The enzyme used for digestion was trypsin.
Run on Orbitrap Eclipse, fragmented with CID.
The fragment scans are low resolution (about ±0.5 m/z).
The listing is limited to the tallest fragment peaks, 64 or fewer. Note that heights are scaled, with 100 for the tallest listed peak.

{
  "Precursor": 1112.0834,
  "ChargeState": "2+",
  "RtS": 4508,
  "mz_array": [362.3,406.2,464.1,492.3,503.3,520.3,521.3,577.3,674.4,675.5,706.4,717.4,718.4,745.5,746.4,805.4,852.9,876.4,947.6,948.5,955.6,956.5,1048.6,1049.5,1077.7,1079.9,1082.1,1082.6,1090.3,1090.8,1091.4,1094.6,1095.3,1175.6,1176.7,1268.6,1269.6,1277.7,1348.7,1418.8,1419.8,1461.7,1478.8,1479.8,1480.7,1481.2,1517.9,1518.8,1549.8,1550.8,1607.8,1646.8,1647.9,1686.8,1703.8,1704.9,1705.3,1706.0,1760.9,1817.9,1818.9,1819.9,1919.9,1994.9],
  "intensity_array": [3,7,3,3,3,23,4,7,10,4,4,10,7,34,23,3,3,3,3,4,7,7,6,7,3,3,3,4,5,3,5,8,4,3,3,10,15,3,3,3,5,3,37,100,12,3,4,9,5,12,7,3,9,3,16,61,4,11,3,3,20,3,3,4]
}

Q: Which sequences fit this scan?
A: [TMTpro]-TNPGAPLGYTAAVELSSDR - 99%

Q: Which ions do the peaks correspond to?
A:
- b1, 406.2
- y4, 464.1
- a2, 492.3
- b2-NH3, 503.3
- b2, 520.3
- b2 iso1, 521.3
- y5, 577.3
- b4, 674.4
- b4 iso1, 675.5
- y6, 706.4
- a5, 717.4
- b5, 745.5
- y7, 805.4
- y8, 876.4
- y9, 947.6
- b7, 955.6
- y10, 1048.6
- b9, 1175.6
- y12, 1268.6
- b12, 1418.8
- y14-NH3, 1461.7
- y14, 1478.8
- b13, 1517.9
- y15, 1549.8
- b14, 1646.8
- y17-NH3, 1686.8
- y17, 1703.8
- y18, 1817.9
- a16, 1818.9